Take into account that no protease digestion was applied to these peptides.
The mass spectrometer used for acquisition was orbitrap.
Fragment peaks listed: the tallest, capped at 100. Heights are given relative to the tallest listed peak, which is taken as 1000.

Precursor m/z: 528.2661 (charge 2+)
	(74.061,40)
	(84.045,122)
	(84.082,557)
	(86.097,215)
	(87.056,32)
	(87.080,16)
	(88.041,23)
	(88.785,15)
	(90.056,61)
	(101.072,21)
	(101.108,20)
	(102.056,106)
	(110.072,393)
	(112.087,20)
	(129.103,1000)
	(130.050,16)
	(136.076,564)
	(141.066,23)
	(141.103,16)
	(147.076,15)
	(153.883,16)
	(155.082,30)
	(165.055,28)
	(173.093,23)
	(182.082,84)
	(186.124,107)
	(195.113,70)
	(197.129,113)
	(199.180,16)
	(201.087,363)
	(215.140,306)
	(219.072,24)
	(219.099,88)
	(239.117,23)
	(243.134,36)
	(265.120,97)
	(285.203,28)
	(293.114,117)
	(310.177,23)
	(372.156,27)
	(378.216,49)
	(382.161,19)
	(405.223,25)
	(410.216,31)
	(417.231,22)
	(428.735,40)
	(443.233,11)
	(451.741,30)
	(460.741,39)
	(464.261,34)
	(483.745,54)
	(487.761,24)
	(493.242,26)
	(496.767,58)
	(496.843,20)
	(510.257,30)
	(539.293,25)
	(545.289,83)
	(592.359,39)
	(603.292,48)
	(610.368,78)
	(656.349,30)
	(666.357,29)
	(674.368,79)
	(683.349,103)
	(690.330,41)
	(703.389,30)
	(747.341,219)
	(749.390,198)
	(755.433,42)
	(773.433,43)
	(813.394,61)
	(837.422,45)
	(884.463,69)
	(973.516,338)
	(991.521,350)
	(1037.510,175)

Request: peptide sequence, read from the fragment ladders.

The precursor ion at m/z 528.2661 carries charge 2+, so its neutral mass is 1054.518 Da.

The y-ion series, read from the C-terminus, with a start of 19.018 (water plus a proton):
y1 90.056: +71.038 = A
y2 219.099: +129.043 = E
y3 382.161: +163.062 = Y
y4 510.257: +128.096 = K
y5 666.357: +156.100 = R
y6 813.394: +147.037 = M(+15.99)
How far from the last y ion to MH+? 242.13 = maybe E + L/I, or K + N; order not shown

b ions: N-terminus first, starting mass one proton (1.007):
b2 243.134: +242.127 = maybe E + L/I, or K + N; order not shown
b? 674.368: +431.234 = a gap (residues unknown)
b? 837.422: +163.054 = Y
Gap from the last b ion to MH+ - H2O: 200.09 = maybe A + E; order not shown

From these steps alone: [gap 242.127]M(ox)RKYEA.

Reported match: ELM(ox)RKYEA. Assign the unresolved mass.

Gap 242.127 -> EL (242.127)
Total: 1054.512 Da calculated, 1054.518 Da from the precursor.

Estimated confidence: very strong
Assigned peaks:
mz,ion
90.06,y1
219.10,y2
382.16,y3
510.26,y4
666.36,y5
813.39,y6
243.13,b2
674.37,b5
837.42,b6
483.75,b7²⁺
201.09,y2-H2O
372.16,b3-H2O
610.37,b5-CH4SO
656.35,b5-H2O
773.43,b6-CH4SO
410.22,b6-H2O²⁺
102.06,a1
215.14,a2
417.23,internal LM(ox)R
84.05,Imm-E-H2O
84.08,Imm-K-NH3
86.10,Imm-L/I
101.11,Imm-K
112.09,Imm-R-NH3
136.08,Imm-Y